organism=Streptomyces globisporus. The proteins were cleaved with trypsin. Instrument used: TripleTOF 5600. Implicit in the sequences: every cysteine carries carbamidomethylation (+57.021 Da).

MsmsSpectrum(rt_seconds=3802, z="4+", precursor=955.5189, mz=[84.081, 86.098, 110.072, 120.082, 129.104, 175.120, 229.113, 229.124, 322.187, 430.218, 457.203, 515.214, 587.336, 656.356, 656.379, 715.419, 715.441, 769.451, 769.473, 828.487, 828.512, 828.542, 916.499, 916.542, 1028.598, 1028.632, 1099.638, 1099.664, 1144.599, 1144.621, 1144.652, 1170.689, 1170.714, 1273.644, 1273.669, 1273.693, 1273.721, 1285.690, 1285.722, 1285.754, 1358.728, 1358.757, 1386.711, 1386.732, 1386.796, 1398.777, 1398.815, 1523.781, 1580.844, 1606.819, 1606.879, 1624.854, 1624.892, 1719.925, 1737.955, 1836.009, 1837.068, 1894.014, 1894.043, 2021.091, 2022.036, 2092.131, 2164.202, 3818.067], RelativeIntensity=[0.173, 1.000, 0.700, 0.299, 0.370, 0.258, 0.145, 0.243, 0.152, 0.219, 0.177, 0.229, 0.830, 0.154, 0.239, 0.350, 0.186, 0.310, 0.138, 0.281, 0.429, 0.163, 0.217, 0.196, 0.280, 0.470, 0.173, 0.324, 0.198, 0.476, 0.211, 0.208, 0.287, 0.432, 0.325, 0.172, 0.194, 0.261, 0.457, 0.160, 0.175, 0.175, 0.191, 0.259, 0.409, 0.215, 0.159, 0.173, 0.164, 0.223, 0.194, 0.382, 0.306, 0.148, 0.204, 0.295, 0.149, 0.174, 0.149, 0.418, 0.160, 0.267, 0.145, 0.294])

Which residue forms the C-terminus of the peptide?
Arginine, R.

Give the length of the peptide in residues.
Residue count: 37.

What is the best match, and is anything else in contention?
TRGDIILFIDELHTLVGAGAAEGAIDAASILKPMLAR
Assignment confidence: 99%
Competing matches: none

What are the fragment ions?
175.12 is y1, 587.34 is y5, 715.42 is y6, 828.51 is y7, 1028.63 is y9, 1099.66 is y10, 1170.71 is y11, 1285.72 is y12, 1398.82 is y13, 1273.72 is y26^2, 656.38 is b6, 769.45 is b7, 916.54 is b8, 1144.62 is b10, 1273.67 is b11, 1624.85 is b14, 1737.96 is b15, 1894.04 is b17, 2164.20 is b21, 1386.73 is y28-H2O^2, 1606.88 is b14-H2O, 1719.93 is b15-H2O, 1273.69 is p^3, 84.08 is Imm-K-NH3, 86.10 is Imm-L/I, 110.07 is Imm-H, 120.08 is Imm-F